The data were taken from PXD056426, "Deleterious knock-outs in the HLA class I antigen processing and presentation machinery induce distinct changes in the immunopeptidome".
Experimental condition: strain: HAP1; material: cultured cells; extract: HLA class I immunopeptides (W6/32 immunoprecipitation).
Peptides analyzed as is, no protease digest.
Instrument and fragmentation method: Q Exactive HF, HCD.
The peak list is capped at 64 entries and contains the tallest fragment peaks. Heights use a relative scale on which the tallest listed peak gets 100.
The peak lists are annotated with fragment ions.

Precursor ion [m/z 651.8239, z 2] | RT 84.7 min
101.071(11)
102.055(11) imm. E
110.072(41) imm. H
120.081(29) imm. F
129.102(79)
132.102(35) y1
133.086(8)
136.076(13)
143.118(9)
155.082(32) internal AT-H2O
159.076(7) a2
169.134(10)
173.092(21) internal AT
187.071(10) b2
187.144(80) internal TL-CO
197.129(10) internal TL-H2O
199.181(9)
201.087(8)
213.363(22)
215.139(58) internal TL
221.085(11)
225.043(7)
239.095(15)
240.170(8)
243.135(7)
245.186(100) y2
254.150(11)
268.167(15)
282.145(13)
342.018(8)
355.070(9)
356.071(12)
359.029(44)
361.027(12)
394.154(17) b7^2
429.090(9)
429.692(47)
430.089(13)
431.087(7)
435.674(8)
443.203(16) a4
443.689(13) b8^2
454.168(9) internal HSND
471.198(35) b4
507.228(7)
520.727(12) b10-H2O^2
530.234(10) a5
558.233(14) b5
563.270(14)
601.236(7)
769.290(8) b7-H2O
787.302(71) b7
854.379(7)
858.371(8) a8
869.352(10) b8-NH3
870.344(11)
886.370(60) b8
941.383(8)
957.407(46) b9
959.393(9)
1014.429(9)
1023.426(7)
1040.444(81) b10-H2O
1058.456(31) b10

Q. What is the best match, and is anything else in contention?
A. GEFHSNDVATLL (0.99)

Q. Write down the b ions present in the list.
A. b2, b4, b5, b7, b8, b9 and b10.

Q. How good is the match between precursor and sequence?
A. Referenced to the computed m/z of 651.8199, the error is +6.2 ppm.